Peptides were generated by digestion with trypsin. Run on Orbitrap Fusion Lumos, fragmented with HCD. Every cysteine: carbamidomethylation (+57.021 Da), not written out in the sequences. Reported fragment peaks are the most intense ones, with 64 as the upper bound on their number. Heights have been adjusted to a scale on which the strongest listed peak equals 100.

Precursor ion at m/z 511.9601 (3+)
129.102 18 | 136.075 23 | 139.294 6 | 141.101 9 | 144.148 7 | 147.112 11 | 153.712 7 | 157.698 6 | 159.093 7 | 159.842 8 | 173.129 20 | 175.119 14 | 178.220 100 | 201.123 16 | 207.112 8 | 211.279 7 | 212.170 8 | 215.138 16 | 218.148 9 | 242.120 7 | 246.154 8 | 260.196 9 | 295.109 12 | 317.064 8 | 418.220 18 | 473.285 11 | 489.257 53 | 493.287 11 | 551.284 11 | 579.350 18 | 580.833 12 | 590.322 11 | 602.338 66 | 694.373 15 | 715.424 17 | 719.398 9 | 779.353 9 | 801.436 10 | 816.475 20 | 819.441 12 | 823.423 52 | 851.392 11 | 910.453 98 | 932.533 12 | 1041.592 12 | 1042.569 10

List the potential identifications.
K[+114.0429]IHPQTIIAGWR
Match probability: 99%
Next best: -

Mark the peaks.
159.093,Imm-W
175.119,y(1)
418.220,y(3)
489.257,y(4)
493.287,b(3)
602.338,y(5)
715.424,y(6)
801.436,b(6)-H2O
816.475,y(7)
819.441,b(6)
932.533,b(7)
1041.592,y(9)
Apparently also in the isolation window: LSEDYGVLK, charge 2, m/z 512.27; its peaks: y(1) 147.112, b(2) 201.123, y(2) 260.196, y(5) 579.350, y(6) 694.373, y(7) 823.423, y(8) 910.453